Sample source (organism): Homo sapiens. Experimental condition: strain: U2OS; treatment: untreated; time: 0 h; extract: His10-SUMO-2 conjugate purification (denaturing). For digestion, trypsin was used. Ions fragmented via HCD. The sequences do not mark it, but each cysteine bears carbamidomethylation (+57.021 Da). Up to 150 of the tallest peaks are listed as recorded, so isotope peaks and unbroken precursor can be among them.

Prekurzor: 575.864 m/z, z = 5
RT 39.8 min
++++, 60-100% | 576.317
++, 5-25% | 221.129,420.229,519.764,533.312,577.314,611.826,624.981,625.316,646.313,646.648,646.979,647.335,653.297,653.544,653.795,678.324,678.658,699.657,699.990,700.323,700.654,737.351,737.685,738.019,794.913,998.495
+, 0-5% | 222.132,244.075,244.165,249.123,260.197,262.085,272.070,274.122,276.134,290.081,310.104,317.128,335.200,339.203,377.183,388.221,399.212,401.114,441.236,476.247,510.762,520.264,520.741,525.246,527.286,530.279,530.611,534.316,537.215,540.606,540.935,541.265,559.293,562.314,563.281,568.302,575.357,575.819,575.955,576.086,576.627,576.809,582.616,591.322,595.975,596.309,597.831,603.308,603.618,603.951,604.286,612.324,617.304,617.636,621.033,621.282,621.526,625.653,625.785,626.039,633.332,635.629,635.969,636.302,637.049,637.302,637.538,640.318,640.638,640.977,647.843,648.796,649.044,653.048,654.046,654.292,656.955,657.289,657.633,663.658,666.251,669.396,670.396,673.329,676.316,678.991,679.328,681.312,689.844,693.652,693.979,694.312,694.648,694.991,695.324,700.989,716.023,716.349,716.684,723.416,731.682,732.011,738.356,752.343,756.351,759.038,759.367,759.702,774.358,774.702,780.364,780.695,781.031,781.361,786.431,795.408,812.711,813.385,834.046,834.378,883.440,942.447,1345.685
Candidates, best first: {"TFQCELCSYTCPRRSNLDRHM[+15.9949]K": "90%"}
Mods: oxidation on M21; Elemental formula: C117H187N39O38S4; Theoretical neutral mass: 2874.2782 Da; From protein: Transcriptional repressor CTCF (CTCF, P49711); Organism: Homo sapiens
Annotated peaks:
- a2, 221.13
- a2 iso1, 222.13
- b2, 249.12
- b3, 377.18
- y6-H2O++, 399.21
- b4, 537.22
- y14+++, 617.30
- y14+++ iso1, 617.64
- y15+++, 646.31
- y15+++ iso1, 646.65
- y15+++ iso2, 646.98
- b5, 666.25
- y16+++, 699.66
- y16+++ iso1, 699.99
- y16+++ iso2, 700.32
- y16+++ iso3, 700.65
- y17+++, 737.35
- y17+++ iso1, 737.69
- y17+++ iso2, 738.02
- y17+++ iso3, 738.36
- y18+++, 780.36
- y18+++ iso1, 780.70
- y18+++ iso2, 781.03
- y18+++ iso3, 781.36
- y8-H2O, 998.50